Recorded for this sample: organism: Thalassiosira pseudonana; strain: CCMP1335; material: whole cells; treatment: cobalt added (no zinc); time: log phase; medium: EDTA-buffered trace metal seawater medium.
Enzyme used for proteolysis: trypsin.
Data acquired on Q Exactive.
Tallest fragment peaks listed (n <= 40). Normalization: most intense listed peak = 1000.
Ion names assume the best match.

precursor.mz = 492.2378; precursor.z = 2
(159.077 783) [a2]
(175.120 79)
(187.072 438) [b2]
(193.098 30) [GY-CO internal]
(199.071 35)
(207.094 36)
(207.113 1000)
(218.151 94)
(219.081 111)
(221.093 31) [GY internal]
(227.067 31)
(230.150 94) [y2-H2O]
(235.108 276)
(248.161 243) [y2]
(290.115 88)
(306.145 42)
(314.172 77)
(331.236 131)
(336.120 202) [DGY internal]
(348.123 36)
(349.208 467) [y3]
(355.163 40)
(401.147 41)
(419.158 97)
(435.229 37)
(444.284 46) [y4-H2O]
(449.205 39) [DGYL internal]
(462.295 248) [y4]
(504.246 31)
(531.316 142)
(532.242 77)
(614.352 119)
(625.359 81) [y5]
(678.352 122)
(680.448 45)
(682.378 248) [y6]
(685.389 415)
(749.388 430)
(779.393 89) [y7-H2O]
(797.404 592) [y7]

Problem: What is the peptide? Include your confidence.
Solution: GEDGYLTTK (prob. 0.99)

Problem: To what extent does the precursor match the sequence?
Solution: Theoretical m/z = 492.2376, thus error = +0.3 ppm.

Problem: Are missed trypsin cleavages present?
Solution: None present.

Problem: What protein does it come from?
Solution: Chitin-binding type-1 domain-containing protein (THAPS_12594, B5YLV4, Thalassiosira pseudonana), residues 278 to 286.

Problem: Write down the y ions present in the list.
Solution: y2, y3, y4, y5, y6 and y7.